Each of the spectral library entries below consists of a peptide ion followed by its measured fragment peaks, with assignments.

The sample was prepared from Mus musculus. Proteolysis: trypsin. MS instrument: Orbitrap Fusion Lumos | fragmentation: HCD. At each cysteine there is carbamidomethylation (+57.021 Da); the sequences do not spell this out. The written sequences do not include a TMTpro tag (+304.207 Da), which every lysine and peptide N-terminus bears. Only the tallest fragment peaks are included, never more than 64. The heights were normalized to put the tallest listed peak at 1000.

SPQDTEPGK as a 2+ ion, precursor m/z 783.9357
- 149.121 : 38
- 149.130 : 78
- 149.139 : 112
- 149.149 : 242
- 149.159 : 111
- 149.169 : 76
- 149.177 : 48
- 149.186 : 30
- 149.195 : 33
- 149.248 : 32
- 178.261 : 238
- 226.119 : 73 [int. PQ]
- 230.170 : 338
- 305.214 : 223 [whole tag]
- 323.225 : 52
- 341.145 : 86 [int. PQD]
- 362.236 : 28
- 364.251 : 176 [a(1)]
- 374.236 : 53
- 376.232 : 34
- 388.287 : 29
- 389.755 : 29
- 392.247 : 753 [b(1)]
- 442.194 : 50 [int. PQDT]
- 448.269 : 39
- 449.271 : 80
- 451.319 : 123 [y(1)]
- 508.342 : 68 [y(2)]
- 536.299 : 54
- 547.286 : 32
- 571.234 : 32 [int. PQDTE]
- 572.242 : 37
- 605.395 : 1000 [y(3)]
- 617.358 : 83 [b(3)]
- 669.231 : 57
- 716.424 : 61 [y(4)-H2O]
- 732.386 : 240 [b(4)]
- 734.433 : 38 [y(4)]
- 735.441 : 41
- 738.403 : 29
- 775.433 : 49
- 816.424 : 33
- 833.433 : 55 [b(5)]
- 835.484 : 116 [y(5)]
- 934.480 : 74 [a(6)]
- 945.465 : 85
- 950.515 : 51 [y(6)]
- 962.475 : 168 [b(6)]
- 963.477 : 265
- 1019.504 : 40
- 1020.502 : 51
- 1079.570 : 32
- 1117.549 : 41
- 1158.615 : 49
- 1175.624 : 54 [y(8)]
- 1176.625 : 240
- 1263.657 : 33
- 1387.344 : 33
- 1393.724 : 35
- 1395.729 : 32
- 1407.725 : 69
- 1409.749 : 74
- 1410.741 : 205
- 1411.744 : 228
Match confidence: almost certain, 99%

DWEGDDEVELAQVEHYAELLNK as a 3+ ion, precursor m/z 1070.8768
- 101.071 : 31 [Imm-Q]
- 101.805 : 32
- 102.055 : 59 [Imm-E]
- 107.076 : 33
- 110.071 : 308 [Imm-H]
- 110.380 : 32
- 116.715 : 33
- 119.122 : 32
- 120.080 : 37
- 122.061 : 37
- 152.000 : 38
- 158.964 : 64
- 178.260 : 1000
- 186.746 : 46
- 189.365 : 54
- 200.103 : 73 [int. AQ]
- 230.170 : 160
- 243.123 : 50
- 267.109 : 51 [int. EH]
- 273.135 : 86 [int. HY-CO]
- 288.083 : 67 [int. GDD]
- 301.129 : 69 [int. HY]
- 305.214 : 151 [whole tag]
- 388.289 : 81
- 420.241 : 231 [b(1)]
- 427.163 : 57
- 451.321 : 308 [y(1)]
- 453.770 : 57
- 501.210 : 66 [int. EHYA]
- 511.722 : 63
- 513.253 : 54
- 565.363 : 268 [y(2)]
- 576.246 : 132
- 614.293 : 64
- 621.424 : 64
- 625.780 : 106
- 678.446 : 299 [y(3)]
- 690.302 : 107
- 735.365 : 158 [b(3)]
- 765.424 : 88
- 791.533 : 151 [y(4)]
- 907.412 : 143 [b(5)]
- 920.575 : 216 [y(5)]
- 991.609 : 292 [y(6)]
- 1017.829 : 55
- 1022.438 : 204 [b(6)]
- 1028.974 : 97 [b(15)++]
- 1146.017 : 72 [b(17)++]
- 1151.484 : 438 [b(7)]
- 1154.680 : 114 [y(7)]
- 1210.541 : 89 [b(18)++]
- 1250.556 : 168 [b(8)]
- 1333.561 : 70
- 1379.593 : 313 [b(9)]
- 1492.664 : 77 [b(10)]
- 1563.723 : 115 [b(11)]
- 1704.578 : 63
Match confidence: almost certain, 99%

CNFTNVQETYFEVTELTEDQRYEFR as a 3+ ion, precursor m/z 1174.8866
- 120.080 : 162 [Imm-F]
- 136.075 : 194 [Imm-Y]
- 175.119 : 392 [y(1)]
- 178.257 : 739
- 178.267 : 282
- 216.097 : 71 [int. TN]
- 230.170 : 146
- 231.097 : 74 [int. ET]
- 232.177 : 119
- 258.108 : 174 [int. QE]
- 277.118 : 148 [int. FE]
- 305.161 : 95 [y(2)-NH3]
- 305.214 : 78 [whole tag]
- 322.187 : 757 [y(2)]
- 341.145 : 139
- 363.682 : 99
- 405.200 : 94
- 432.212 : 72
- 441.217 : 140 [y(6)-NH3++]
- 449.730 : 1000 [y(6)++]
- 465.244 : 221 [b(1)]
- 471.224 : 99
- 507.243 : 73 [y(7)++]
- 520.761 : 205
- 577.274 : 98 [int. QRYE]
- 579.289 : 283 [b(2)]
- 614.293 : 210 [y(4)]
- 652.257 : 80
- 678.832 : 223 [y(10)++]
- 698.360 : 155 [a(3)]
- 726.357 : 364 [b(3)]
- 741.501 : 70
- 742.352 : 201
- 827.402 : 228 [b(4)]
- 843.410 : 94 [y(13)++]
- 880.443 : 71 [y(6)-H2O]
- 881.433 : 280 [y(6)-NH3]
- 898.456 : 624 [y(6)]
- 941.448 : 638 [b(5)]
- 996.455 : 134 [y(7)-NH3]
- 1012.517 : 103 [a(6)]
- 1040.518 : 541 [b(6)]
- 1113.520 : 75 [y(17)++]
- 1114.025 : 113 [y(17)++ isotope]
- 1125.495 : 88 [y(8)-NH3]
- 1160.545 : 118
- 1168.572 : 130 [b(7)]
- 1169.215 : 146 [precursor-NH3+++]
- 1183.544 : 87
- 1226.547 : 125 [y(9)-NH3]
- 1297.615 : 94 [b(8)]
- 1339.625 : 78 [y(10)-NH3]
- 1356.655 : 70 [y(10)]
- 1473.193 : 82
- 1569.719 : 152 [y(12)-NH3]
- 1570.698 : 78
- 1660.775 : 77
- 1673.245 : 88
- 1673.749 : 252
- 1676.251 : 89
- 1681.764 : 98
- 1682.261 : 642
- 1684.770 : 129
- 1685.261 : 330
Match confidence: almost certain, 99%

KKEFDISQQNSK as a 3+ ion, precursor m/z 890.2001
- 106.143 : 53
- 107.545 : 54
- 108.727 : 57
- 113.261 : 53
- 115.256 : 52
- 115.948 : 61
- 121.029 : 57
- 121.156 : 57
- 123.500 : 66
- 144.649 : 73
- 148.055 : 62
- 151.251 : 58
- 173.150 : 128
- 178.053 : 184
- 178.256 : 709
- 178.267 : 281
- 181.912 : 82
- 189.601 : 78
- 200.576 : 119
- 210.025 : 170
- 230.171 : 724
- 232.177 : 164
- 256.369 : 76
- 305.214 : 359 [whole tag]
- 323.225 : 112
- 388.286 : 141
- 451.320 : 349 [y(1)]
- 457.213 : 218
- 459.207 : 123
- 501.048 : 86
- 538.352 : 349 [y(2)]
- 635.937 : 100
- 649.935 : 146 [b(3)++]
- 652.398 : 291 [y(3)]
- 726.980 : 102
- 727.480 : 157
- 737.518 : 93 [b(1)]
- 780.470 : 298
- 780.984 : 1000 [b(5)++]
- 837.523 : 219 [b(6)++]
- 881.036 : 144 [b(7)++]
- 884.201 : 127 [precursor-H2O+++]
- 884.523 : 206 [precursor-NH3+++]
- 908.522 : 88 [y(5)]
- 945.069 : 107 [b(8)++]
- 995.540 : 327 [y(6)]
- 1025.166 : 103
- 1061.544 : 102
- 1066.114 : 151 [b(10)++]
- 1108.627 : 332 [y(7)]
- 1182.681 : 151
- 1220.220 : 121
- 1225.583 : 159
- 1246.199 : 130
- 1246.728 : 106
- 1248.233 : 142
- 1248.722 : 290
- 1254.729 : 819
- 1256.741 : 570
- 1400.828 : 142
- 1405.832 : 102
- 1497.487 : 120
- 1560.970 : 149 [b(5)]
- 1980.340 : 101
Match confidence: almost certain, 99%

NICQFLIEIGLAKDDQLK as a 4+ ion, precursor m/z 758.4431
- 101.071 : 63 [Imm-Q]
- 120.081 : 535 [Imm-F]
- 136.076 : 127
- 159.091 : 52
- 178.263 : 130
- 199.181 : 57
- 215.139 : 53 [int. IE-CO]
- 230.170 : 162
- 243.134 : 98 [int. IE]
- 266.675 : 58
- 275.188 : 159
- 289.097 : 100 [int. CQ]
- 301.185 : 191
- 305.214 : 137 [whole tag]
- 323.225 : 92
- 346.690 : 242
- 355.203 : 64
- 356.217 : 51 [int. LIE]
- 365.215 : 181
- 388.288 : 119
- 404.284 : 71
- 410.719 : 413
- 419.258 : 224 [b(1)]
- 451.320 : 502 [y(1)]
- 470.256 : 154
- 484.253 : 844
- 504.345 : 77 [a(2)]
- 532.342 : 420 [b(2)]
- 540.795 : 271
- 564.405 : 196 [y(2)]
- 587.332 : 54
- 597.337 : 103
- 601.362 : 83
- 674.452 : 90 [y(3)-H2O]
- 675.438 : 88 [y(3)-NH3]
- 677.913 : 274 [y(6)++]
- 692.373 : 297 [b(3)]
- 692.462 : 156 [y(3)]
- 701.489 : 131
- 713.432 : 336 [y(7)++]
- 734.397 : 55 [int. AKDD]
- 769.974 : 188 [y(8)++]
- 789.476 : 79 [y(4)-H2O]
- 792.433 : 68 [a(4)]
- 797.985 : 52
- 798.485 : 700 [y(9)++]
- 807.486 : 128 [y(4)]
- 819.925 : 121
- 820.431 : 1000 [b(4)]
- 855.027 : 274 [y(10)++]
- 876.471 : 58
- 904.507 : 113 [y(5)-H2O]
- 910.544 : 59 [y(11)-H2O++]
- 911.046 : 88 [y(11)-H2O++ isotope]
- 919.551 : 268 [y(11)++]
- 922.518 : 151 [y(5)]
- 939.506 : 77 [a(5)]
- 967.499 : 678 [b(5)]
- 976.090 : 167 [y(12)++]
- 1080.583 : 485 [b(6)]
- 1193.671 : 86 [b(7)]
- 1322.709 : 96 [b(8)]
- 1436.823 : 52
- 1438.836 : 79
Match confidence: almost certain, 99%